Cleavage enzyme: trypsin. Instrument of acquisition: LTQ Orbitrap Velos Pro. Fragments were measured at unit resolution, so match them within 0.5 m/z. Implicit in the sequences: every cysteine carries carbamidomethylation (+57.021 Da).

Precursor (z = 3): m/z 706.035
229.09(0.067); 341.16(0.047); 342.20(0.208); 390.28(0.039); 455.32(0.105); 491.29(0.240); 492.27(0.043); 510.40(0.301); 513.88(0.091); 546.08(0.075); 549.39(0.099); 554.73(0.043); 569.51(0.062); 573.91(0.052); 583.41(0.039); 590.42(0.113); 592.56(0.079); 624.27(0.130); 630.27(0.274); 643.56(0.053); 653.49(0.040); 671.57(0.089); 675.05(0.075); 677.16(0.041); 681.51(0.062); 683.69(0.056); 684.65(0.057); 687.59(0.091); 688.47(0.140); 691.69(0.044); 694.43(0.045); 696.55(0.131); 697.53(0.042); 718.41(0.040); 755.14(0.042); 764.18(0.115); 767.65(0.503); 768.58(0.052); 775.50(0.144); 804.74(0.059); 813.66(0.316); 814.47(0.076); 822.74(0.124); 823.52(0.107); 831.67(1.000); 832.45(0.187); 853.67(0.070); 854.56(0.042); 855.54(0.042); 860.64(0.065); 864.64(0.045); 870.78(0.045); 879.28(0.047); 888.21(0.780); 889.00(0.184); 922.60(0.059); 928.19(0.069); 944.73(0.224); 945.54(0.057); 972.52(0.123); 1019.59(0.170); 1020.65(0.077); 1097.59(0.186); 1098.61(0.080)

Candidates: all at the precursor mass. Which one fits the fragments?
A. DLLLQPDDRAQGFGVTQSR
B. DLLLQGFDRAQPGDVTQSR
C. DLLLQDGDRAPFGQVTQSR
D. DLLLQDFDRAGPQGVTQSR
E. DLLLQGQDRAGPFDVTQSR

Option C, DLLLQDGDRAPFGQVTQSR. Looking at matched b and y ions, we get 16 for A, 14 for B, 28 for C, 16 for D and 16 for E.

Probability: 0.99
Peak annotations: [(229.09, "b(2)"), (342.20, "b(3)"), (390.28, "y(3)"), (455.32, "b(4)"), (491.29, "y(4)"), (492.27, "y(4) iso1"), (510.40, "y(9)²⁺"), (513.88, "b(9)²⁺"), (549.39, "b(10)²⁺"), (583.41, "b(5)"), (590.42, "y(5)"), (624.27, "y(11)²⁺ or y(17)-H2O³⁺"), (630.27, "y(17)³⁺"), (671.57, "b(12)²⁺"), (718.41, "y(6)"), (764.18, "b(14)²⁺"), (767.65, "y(14)²⁺"), (775.50, "y(7)"), (813.66, "b(15)²⁺"), (831.67, "y(15)²⁺"), (888.21, "y(16)²⁺"), (922.60, "y(8)"), (928.19, "b(17)²⁺"), (944.73, "y(17)²⁺"), (1019.59, "y(9)"), (1020.65, "y(9) iso1"), (1097.59, "b(10)"), (1098.61, "b(10) iso1")]